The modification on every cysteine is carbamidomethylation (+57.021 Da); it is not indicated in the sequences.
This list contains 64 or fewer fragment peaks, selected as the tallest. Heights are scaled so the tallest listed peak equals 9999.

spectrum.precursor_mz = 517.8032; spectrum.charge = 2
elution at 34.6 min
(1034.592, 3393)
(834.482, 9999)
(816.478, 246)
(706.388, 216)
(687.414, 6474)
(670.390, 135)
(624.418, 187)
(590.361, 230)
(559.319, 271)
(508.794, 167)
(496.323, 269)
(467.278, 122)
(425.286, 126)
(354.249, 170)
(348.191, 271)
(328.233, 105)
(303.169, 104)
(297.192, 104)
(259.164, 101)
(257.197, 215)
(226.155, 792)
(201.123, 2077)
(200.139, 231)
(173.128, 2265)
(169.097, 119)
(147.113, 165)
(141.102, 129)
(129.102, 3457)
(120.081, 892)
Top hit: SIFPSSRLK
Match confidence: confident, 99%
Chemical formula: C47H79N13O13
Matched intensity: 90%
Bonds covered: 4 of 8
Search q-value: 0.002
Source protein: Protein lyl-1 (LYL1, P12980)
Position in protein: 122-130
Protein's organism: Homo sapiens
What each peak is: y1 = 147.113 | y5 = 590.361 | y6 = 687.414 | y7 = 834.482 | b2 = 201.123 | b3 = 348.191 | y1-18 = 129.102 | y6-17 = 670.390 | y7-18 = 816.478 | a2 = 173.128 | p-18^2 = 508.794 | p = 1034.592 | imm(F) = 120.081

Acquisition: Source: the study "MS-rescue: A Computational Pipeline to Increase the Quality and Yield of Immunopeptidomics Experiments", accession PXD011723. Material from Homo sapiens was analysed. Sample conditions: strain: Jurkat; material: cells; health: T-cell acute lymphoblastic leukemia; treatment: lysis with sodium deoxycholate; dose: 0.25% (w/v); extract: HLA class I immunoprecipitation (W6/32); fraction: pooled even fractions. The peptides were analyzed without enzymatic digestion. Instrument: Orbitrap Fusion Lumos.